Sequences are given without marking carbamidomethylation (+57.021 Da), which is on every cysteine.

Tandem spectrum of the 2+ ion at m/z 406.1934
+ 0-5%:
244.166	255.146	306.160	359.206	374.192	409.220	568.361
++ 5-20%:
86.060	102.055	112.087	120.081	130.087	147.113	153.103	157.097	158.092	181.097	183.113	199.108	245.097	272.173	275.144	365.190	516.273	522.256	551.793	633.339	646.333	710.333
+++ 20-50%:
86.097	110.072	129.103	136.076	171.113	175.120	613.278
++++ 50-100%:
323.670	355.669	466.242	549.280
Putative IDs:
* TPM(ox)GSFR	0.99
Share of listed intensity explained: 62%; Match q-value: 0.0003; Species: Bombyx mori; Measured neutral mass: 810.372 Da; Stretches of unproven order: S5-F6
Matched peaks: 355.669 y6²⁺, 466.242 y4, 323.670 y6-CH4SO²⁺, 549.280 y5-CH4SO, 613.278 y5, 175.120 y1, 171.113 a2, 120.081 imm(F), 646.333 y6-CH4SO, 181.097 b2-H2O, 199.108 b2, 245.097 int. PM(ox), 158.092 y1-NH3, 112.087 imm(R-NH3), 710.333 y6, 374.192 precursor-CH4SO²⁺, 409.220 y3

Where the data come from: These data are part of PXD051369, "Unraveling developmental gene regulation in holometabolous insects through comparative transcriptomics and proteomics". The sample material stems from Bombyx mori. Sample conditions: material: whole animal; time: pupa, day 3 post-pupation; stage: pupa. Peptides were produced with trypsin as the protease. How were the spectra acquired? On Orbitrap Exploris 480, using HCD.